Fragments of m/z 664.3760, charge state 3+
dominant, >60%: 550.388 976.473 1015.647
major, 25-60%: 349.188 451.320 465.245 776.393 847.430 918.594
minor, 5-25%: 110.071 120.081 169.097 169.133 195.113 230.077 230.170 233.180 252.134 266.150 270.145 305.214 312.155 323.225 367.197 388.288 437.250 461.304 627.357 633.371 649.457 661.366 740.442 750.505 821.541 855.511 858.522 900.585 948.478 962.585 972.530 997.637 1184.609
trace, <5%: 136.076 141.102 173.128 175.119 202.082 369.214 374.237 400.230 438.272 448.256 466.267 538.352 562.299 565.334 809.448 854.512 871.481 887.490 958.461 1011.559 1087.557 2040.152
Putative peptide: [TMTpro]-C[Carbamidomethyl]PVDAEPPATVVK[TMTpro]
Confidence: almost certain, 99%
PTMs: a TMTpro tag on the N-terminus, carbamidomethylation on C1 and a TMTpro tag on K13 | Error: +0.4 ppm | Intensity explained: 75% | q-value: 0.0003 | Stretches of unproven order: none
Matched peaks: 451.32 [y1] | 550.39 [y2] | 649.46 [y3] | 750.51 [y4] | 821.54 [y5] | 918.59 [y6] | 1015.65 [y7] | 465.25 [b1] | 562.30 [b2] | 661.37 [b3] | 776.39 [b4] | 847.43 [b5] | 976.47 [b6] | 900.59 [y6-18] | 997.64 [y7-18] | 958.46 [b6-18] | 437.25 [a1] | 633.37 [a3] | 948.48 [a6] | 141.10 [internal PA-28] | 169.10 [internal PA] | 195.11 [internal PP] | 252.13 [internal PAT-18] | 266.15 [internal PPA] | 270.15 [internal PAT] | 312.16 [internal PVD] | 367.20 [internal PPAT] | 369.21 [internal PATV] | 466.27 [internal PPATV] | 565.33 [internal PPATVV] | 305.21 [tag ion]

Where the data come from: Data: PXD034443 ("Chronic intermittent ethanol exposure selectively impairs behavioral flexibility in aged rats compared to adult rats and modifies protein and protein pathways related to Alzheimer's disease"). This sample is of Rattus norvegicus origin. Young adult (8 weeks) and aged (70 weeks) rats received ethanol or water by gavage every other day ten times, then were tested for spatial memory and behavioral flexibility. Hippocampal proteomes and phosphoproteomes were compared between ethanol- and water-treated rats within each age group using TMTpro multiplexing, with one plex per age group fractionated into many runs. Sample conditions: material: hippocampus; time: aged (70 weeks old at start); tmt mix: ethanol gavage and water gavage rats; fraction: 21. Proteolysis: trypsin. Which instrument? Q Exactive HF.